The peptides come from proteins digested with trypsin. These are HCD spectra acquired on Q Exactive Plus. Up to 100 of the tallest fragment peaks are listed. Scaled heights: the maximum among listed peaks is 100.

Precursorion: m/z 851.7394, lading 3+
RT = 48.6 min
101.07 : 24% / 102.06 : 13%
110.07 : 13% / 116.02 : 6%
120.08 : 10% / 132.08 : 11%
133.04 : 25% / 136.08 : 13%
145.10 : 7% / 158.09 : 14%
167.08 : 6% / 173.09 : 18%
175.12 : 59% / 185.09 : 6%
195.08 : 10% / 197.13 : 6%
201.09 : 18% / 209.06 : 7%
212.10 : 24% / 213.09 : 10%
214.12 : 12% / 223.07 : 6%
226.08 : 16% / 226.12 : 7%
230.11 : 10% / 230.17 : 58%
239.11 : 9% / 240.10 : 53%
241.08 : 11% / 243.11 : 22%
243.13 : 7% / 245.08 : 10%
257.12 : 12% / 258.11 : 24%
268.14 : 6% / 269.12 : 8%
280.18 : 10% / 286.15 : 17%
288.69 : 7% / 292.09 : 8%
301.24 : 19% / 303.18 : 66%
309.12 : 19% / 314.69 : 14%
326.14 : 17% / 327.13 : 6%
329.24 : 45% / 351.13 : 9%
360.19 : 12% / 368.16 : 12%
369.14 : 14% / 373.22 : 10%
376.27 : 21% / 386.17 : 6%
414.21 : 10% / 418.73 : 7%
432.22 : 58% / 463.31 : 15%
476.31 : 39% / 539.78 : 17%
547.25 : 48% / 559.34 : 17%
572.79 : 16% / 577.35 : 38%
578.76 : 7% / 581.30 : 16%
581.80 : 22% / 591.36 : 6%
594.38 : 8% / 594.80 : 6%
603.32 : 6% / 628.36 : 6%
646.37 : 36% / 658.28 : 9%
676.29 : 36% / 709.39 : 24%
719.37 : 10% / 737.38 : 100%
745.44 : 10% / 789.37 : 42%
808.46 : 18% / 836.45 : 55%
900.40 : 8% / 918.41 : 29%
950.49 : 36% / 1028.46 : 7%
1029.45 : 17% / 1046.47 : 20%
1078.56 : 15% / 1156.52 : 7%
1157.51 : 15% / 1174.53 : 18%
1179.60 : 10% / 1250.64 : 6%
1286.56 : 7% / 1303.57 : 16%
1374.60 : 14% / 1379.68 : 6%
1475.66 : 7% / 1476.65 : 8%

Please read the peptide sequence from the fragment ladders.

Precursor (3+) at m/z 851.7394: neutral mass 2552.196 Da.

y ions: C-terminus first, starting mass water plus a proton (19.018):
y1 175.12: +156.10 = R
y2 303.18: +128.06 = Q
y3 432.22: +129.04 = E
y4 547.25: +115.03 = D
y5 676.29: +129.04 = E
y6 789.37: +113.08 = L/I
y7 918.41: +129.04 = E
y8 1046.47: +128.06 = Q
y9 1174.53: +128.06 = Q
y10 1303.57: +129.04 = E
y11 1374.60: +71.03 = A
y12 1475.66: +101.06 = T
MH+ minus the last y ion: 1077.54 = a gap, not read here

Take a proton (1.007) as the start and read the b series from the N-terminus:
b1 329.24: +328.23 = V with the terminal +229.16
b2 476.31: +147.07 = F
b3 577.35: +101.04 = T
b4 737.38: +160.03 = C(+57.02)
b5 836.45: +99.07 = V
b6 950.49: +114.04 = N
b7 1078.56: +128.07 = Q
b8 1179.60: +101.04 = T
b9 1250.64: +71.04 = A
b10 1379.68: +129.04 = E

The sequence assigned to this spectrum is (tmt)-VFTC(cam)VNQTAEQQELEDEQR, and its computed mass is 2552.202 Da. The masses do not tell L from I, so that choice is not read from the ladders.

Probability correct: 99%
Peak labels: 101.07 [immonium Q], 102.06 [immonium E], 120.08 [immonium F], 133.04 [immonium C(cam)], 145.10 [int(TA-CO)], 158.09 [y1-NH3], 173.09 [int(TA)], 175.12 [y1], 201.09 [int(AE)], 212.10 [int(QT-H2O)], 214.12 [int(VN)], 230.11 [int(QT)], 230.17 [cleaved tag], 240.10 [int(EQ-H2O)], 243.11 [int(NQ)], 243.13 [int(EL)], 245.08 [int(ED)], 257.12 [int(QQ)], 258.11 [int(EQ)], 286.15 [y2-NH3], 301.24 [a1], 303.18 [y2], 329.24 [b1], 368.16 [int(EQQ-H2O)], 386.17 [int(EQQ)], 414.21 [y3-H2O], 432.22 [y3], 476.31 [b2], 547.25 [y4], 559.34 [b3-H2O], 577.35 [b3], 578.76 [y9-H2O++], 658.28 [y5-H2O], 676.29 [y5], 709.39 [a4], 719.37 [b4-H2O], 737.38 [b4], 789.37 [y6], 808.46 [a5], 836.45 [b5], 900.40 [y7-H2O], 918.41 [y7], 950.49 [b6], 1028.46 [y8-H2O], 1029.45 [y8-NH3], 1046.47 [y8], 1078.56 [b7], 1156.52 [y9-H2O], 1157.51 [y9-NH3], 1174.53 [y9], 1179.60 [b8], 1250.64 [b9], 1303.57 [y10], 1374.60 [y11], 1379.68 [b10], 1475.66 [y12], 1476.65 [y12 13C]